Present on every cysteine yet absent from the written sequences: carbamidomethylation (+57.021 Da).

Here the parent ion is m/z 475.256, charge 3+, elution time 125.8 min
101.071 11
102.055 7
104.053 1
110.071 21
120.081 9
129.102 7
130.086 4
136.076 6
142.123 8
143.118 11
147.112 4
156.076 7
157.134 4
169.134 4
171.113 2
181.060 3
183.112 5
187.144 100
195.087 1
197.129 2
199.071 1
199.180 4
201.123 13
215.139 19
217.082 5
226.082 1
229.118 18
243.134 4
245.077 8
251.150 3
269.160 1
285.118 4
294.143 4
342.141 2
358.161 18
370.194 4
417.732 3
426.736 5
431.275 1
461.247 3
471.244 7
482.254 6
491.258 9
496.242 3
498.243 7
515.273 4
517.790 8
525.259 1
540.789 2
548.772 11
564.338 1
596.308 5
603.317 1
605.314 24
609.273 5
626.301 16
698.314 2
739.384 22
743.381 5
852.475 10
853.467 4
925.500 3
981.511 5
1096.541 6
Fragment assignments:
m/z 285.12: y2 +HE
m/z 342.14: y3 +G
m/z 498.24: y4 +R
m/z 626.30: y5 +Q
m/z 739.38: y6 +I
m/z 370.19: y6^2
m/z 852.48: y7 +L
m/z 426.74: y7^2
m/z 981.51: y8 +E
m/z 491.26: y8^2
m/z 1096.54: y9 +D
m/z 548.77: y9^2
m/z 605.31: y10^2 +L
m/z 215.14: b2 +TI
m/z 609.27: y5-17
m/z 417.73: y7-18^2
m/z 482.25: y8-18^2
m/z 596.31: y10-18^2
m/z 197.13: b2-18
m/z 187.14: a2
m/z 195.09: int GH
m/z 201.12: int LD-28
m/z 217.08: int DE-28
m/z 229.12: int LD
m/z 243.13: int EL
m/z 245.08: int DE
m/z 358.16: int LDE
m/z 471.24: int ILDE
m/z 101.07: imm. Q
m/z 102.06: imm. E
m/z 110.07: imm. H
Candidates:
- TILDELIQRGHE (99%)
Modifications: none; Elemental formula: C61H102N18O21; Explained intensity: 75%; Protein match: UDP-glucuronosyltransferase 2B7 (UGT2B7, P16662); Location: 41-52; Measured neutral mass: 1422.746 Da

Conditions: The biological material was derived from Homo sapiens. Sample conditions: method: Q Exactive, LC-MS/MS. Ions fragmented via HCD.